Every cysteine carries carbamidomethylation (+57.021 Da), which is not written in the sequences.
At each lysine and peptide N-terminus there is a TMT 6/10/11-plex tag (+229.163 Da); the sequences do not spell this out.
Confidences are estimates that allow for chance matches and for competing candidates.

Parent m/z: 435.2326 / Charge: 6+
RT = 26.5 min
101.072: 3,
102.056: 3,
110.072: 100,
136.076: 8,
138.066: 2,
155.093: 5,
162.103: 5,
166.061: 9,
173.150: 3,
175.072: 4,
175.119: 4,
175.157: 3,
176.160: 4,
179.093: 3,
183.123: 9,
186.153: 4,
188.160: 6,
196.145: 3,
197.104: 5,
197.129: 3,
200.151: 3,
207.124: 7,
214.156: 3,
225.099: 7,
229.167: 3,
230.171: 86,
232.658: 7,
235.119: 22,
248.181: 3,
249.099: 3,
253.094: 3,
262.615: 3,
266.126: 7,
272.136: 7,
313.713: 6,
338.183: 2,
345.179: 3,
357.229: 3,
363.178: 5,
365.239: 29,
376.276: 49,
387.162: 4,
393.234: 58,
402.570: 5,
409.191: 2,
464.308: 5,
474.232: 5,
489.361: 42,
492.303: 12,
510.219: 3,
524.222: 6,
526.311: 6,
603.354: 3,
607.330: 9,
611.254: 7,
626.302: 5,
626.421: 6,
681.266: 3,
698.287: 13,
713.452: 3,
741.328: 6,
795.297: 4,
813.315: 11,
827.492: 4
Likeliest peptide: YVDSSHDRDPHQLNSHLK (99%)
Monoisotopic mass: 2605.3403 Da
Precursor mass error: +4.5 ppm
Share of listed intensity explained: 77%
Cleavages seen: 9 of 17
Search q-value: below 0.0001
Order taken from the database: S4-P10, H11-L13
What each peak is: 101.072 -> imm(Q), 110.072 -> imm(H), 136.076 -> imm(Y), 175.072 -> int. SS, 197.104 -> int. SH-CO, 207.124 -> int. PH-CO, 225.099 -> int. SH, 230.171 -> whole tag, 235.119 -> int. PH, 253.094 -> int. HD, 266.126 -> int. HQ, 272.136 -> int. DR, 313.713 -> y3^2+, 338.183 -> int. SHL, 357.229 -> y4^2+, 363.178 -> int. PHQ, 365.239 -> a1, 376.276 -> y1, 387.162 -> int. DRD, 393.234 -> b1, 402.570 -> y8^3+, 464.308 -> a2, 489.361 -> y2, 492.303 -> b2, 524.222 -> int. HDRD, 526.311 -> y7-NH3^2+, 603.354 -> y8^2+, 607.330 -> b3, 626.421 -> y3, 713.452 -> y4, 827.492 -> y5

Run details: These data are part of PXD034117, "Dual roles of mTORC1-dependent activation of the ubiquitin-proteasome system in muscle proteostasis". Organism of origin: Mus musculus. Conditions of this sample: material: skeletal muscle. Proteins were subjected to digestion with trypsin. For these measurements the instrument was Q Exactive HF.